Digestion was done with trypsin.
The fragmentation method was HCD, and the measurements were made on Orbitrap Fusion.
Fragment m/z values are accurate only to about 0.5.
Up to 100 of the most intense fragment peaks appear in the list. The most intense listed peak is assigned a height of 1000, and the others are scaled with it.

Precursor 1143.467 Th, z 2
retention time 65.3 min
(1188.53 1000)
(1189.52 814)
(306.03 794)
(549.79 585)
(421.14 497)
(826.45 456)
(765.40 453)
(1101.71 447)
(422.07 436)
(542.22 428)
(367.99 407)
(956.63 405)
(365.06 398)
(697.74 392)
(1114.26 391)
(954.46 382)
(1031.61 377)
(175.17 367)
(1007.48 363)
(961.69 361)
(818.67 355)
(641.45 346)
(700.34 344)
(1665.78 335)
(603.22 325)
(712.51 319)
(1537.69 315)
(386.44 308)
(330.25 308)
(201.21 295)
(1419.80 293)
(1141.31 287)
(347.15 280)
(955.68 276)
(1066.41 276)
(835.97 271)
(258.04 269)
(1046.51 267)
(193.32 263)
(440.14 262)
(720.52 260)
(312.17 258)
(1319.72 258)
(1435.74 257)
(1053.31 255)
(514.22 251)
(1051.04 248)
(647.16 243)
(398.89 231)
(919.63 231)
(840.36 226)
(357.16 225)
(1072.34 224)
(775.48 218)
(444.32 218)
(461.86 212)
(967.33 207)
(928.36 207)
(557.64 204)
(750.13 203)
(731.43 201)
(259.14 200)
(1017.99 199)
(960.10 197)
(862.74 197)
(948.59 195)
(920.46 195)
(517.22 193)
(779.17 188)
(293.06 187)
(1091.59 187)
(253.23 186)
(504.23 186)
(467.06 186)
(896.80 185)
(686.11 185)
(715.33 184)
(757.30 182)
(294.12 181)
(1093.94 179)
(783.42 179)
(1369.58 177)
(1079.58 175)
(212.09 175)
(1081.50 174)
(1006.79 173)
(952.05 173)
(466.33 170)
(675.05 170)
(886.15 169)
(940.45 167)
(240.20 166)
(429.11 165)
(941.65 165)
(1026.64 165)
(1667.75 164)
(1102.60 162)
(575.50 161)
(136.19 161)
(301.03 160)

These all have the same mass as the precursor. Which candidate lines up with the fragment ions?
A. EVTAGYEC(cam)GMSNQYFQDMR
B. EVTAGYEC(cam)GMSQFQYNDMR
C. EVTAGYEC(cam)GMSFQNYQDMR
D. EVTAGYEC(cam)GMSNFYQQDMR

Option C, EVTAGYEC(cam)GMSFQNYQDMR.

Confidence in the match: 0.99
Peaks accounted for: 175.17: y(1), 306.03: y(2), 421.14: y(3), 712.51: y(5), 826.45: y(6), 954.46: y(7), 1101.71: y(8), 1188.53: y(9), 1319.72: y(10), 1665.78: y(13), 330.25: b(3), 750.13: b(7), 967.33: b(9), 312.17: b(3)-H2O, 440.14: b(5)-H2O, 603.22: b(6)-H2O, 201.21: a(2), 136.19: Y immonium, 1102.60: y(8) M+1, 1189.52: y(9) M+1